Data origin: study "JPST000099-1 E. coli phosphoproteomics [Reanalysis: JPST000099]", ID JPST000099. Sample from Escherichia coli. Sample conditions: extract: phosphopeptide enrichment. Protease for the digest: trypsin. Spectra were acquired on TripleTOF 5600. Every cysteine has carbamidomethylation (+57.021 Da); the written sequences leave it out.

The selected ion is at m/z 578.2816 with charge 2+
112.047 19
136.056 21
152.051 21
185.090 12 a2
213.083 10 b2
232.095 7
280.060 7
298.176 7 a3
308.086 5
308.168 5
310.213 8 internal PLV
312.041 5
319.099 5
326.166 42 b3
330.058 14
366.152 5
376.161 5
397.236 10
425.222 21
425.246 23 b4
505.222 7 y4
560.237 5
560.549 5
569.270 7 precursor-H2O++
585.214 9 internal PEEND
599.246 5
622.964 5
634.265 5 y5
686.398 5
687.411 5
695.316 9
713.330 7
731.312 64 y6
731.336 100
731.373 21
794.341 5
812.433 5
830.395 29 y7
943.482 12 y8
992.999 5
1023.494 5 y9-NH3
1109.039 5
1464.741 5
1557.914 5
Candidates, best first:
- DPLVPEENDK | very strong
Mods: none | Molecular formula: C49H78N12O20 | Monoisotopic mass: 1154.5455 Da | Precursor error: +2.7 ppm | Intensity explained: 41% | Source protein: DNA-directed RNA polymerase subunit omega (rpoZ, P0A802) | Protein positions: 36-45 | Precursor neutral mass: 1154.549 Da